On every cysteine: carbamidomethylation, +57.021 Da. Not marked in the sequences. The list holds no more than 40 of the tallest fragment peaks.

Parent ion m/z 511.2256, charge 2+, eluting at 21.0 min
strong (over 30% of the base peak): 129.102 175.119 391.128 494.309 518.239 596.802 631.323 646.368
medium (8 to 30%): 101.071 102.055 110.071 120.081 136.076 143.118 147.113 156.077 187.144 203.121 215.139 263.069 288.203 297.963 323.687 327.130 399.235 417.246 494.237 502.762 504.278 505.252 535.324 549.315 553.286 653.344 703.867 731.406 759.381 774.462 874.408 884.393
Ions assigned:
- y1, 175.119
- y4, 518.239
- y5, 631.323
- y6, 759.381
- y7, 874.408
- b2, 263.069
- b3, 391.128
- b3-CH4SO, 327.130
- immonium Q, 101.071
Peptide: M[+15.9949]DQLPMDR, almost certain
Modified residues: oxidation on M1 | Calculated mass: 1020.4369 Da | Organism: Streptomyces albidoflavus | Order taken from the database: P5-D7

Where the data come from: enzyme=trypsin. Acquisition: HCD on Orbitrap Exploris 480.